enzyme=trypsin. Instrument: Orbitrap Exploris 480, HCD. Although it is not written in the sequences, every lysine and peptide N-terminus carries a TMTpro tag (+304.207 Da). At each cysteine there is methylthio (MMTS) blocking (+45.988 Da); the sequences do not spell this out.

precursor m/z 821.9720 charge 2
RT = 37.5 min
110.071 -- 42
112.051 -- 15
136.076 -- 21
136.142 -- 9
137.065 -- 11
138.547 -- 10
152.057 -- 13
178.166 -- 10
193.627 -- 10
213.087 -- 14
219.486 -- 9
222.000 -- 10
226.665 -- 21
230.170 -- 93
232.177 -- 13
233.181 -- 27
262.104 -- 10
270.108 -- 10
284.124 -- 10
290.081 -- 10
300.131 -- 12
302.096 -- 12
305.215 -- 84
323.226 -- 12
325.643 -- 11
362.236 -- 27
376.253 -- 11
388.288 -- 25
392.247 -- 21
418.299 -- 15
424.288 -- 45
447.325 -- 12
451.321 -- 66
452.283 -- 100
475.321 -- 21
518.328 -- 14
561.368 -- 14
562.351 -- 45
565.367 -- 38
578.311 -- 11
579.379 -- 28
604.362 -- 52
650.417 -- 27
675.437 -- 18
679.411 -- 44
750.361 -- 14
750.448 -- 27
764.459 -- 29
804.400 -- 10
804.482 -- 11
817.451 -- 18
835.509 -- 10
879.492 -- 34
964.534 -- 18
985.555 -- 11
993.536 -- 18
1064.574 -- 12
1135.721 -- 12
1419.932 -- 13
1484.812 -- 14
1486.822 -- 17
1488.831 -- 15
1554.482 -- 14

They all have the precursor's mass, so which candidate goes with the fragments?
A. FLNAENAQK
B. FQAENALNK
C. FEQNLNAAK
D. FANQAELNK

(A)
Counting the matched b and y ions gives 12 for A, 3 for B, 2 for C and 3 for D.

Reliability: 99%
Peaks accounted for: 452.283 is b(1)+ | 305.215 is tag ion | 451.321 is y(1)+ | 562.351 is y(2)-NH3+ | 424.288 is a(1)+ | 679.411 is b(3)+ | 565.367 is b(2)+ | 879.492 is b(5)+ | 764.459 is y(4)+ | 579.379 is y(2)+ | 750.448 is b(4)+ | 650.417 is y(3)+ | 964.534 is y(6)+ | 993.536 is b(6)+ | 561.368 is y(2)-H2O+ | 1064.574 is b(7)+